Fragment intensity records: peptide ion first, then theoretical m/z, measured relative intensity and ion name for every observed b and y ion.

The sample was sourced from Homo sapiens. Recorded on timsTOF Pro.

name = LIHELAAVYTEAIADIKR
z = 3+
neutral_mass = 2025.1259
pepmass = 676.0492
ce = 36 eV
301.685[20] (y5^2)
303.214[16] (y2)
339.203[15] (b6^2)
358.227[10] (y6^2)
364.234[25] (b3)
374.721[33] (b7^2)
393.745[21] (y7^2)
416.298[45] (y3)
424.255[24] (b8^2)
458.267[19] (y8^2)
493.277[25] (b4)
505.787[12] (b9^2)
508.790[23] (y9^2)
531.325[39] (y4)
556.311[26] (b10^2)
590.322[14] (y10^2)
602.362[100] (y5)
606.361[21] (b5)
620.832[22] (b11^2)
639.856[4] (y11^2)
656.351[24] (b12^2)
675.375[22] (y12^2)
677.398[25] (b6)
715.446[73] (y6)
748.411[14] (b14^2)
748.435[53] (b7)
767.435[8] (y14^2)
786.483[52] (y7)
831.957[11] (y15^2)
847.504[44] (b8)
900.486[15] (y16^2)
915.526[25] (y8)
1010.567[3] (b9)
1016.573[20] (y9)
1179.637[9] (y10)
1240.657[4] (b11)
1278.705[7] (y11)
1349.742[12] (y12)
//

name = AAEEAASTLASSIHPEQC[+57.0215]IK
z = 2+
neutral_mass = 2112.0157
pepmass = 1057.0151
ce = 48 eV
401.167[22] (b4)
420.228[43] (y3)
472.204[37] (b5)
543.241[54] (b6)
548.286[100] (y4)
630.273[26] (b7)
731.321[32] (b8)
774.381[61] (y6)
844.405[24] (b9)
911.440[43] (y7)
915.442[30] (b10)
1002.474[9] (b11)
1024.524[39] (y8)
1111.556[19] (y9)
1198.589[35] (y10)
1269.626[17] (y11)
1339.649[7] (b14)
1483.757[8] (y13)
1641.827[7] (y15)
//

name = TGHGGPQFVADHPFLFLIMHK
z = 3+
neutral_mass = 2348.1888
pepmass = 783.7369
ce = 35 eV
284.172[100] (y2)
296.135[100] (b3)
318.148[46] (b7^2)
353.157[33] (b4)
410.178[43] (b5)
415.212[41] (y3)
507.231[50] (b6)
528.296[10] (y4)
573.331[83] (y9^2)
602.778[61] (b12^2)
635.290[36] (b7)
641.380[73] (y5)
641.860[48] (y10^2)
699.374[42] (y11^2)
724.839[51] (b14^2)
781.381[59] (b15^2)
782.358[48] (b8)
784.426[66] (y13^2)
788.449[54] (y6)
854.915[64] (b16^2)
857.961[40] (y14^2)
881.426[35] (b9)
901.533[35] (y7)
911.457[58] (b17^2)
952.464[65] (b10)
967.999[40] (b18^2)
970.516[65] (y16^2)
999.027[23] (y17^2)
1027.538[82] (y18^2)
1033.520[12] (b19^2)
1048.601[20] (y8)
1067.490[34] (b11)
1096.067[32] (y19^2)
1124.578[37] (y20^2)
1145.654[21] (y9)
1204.549[55] (b12)
1468.777[48] (y12)
//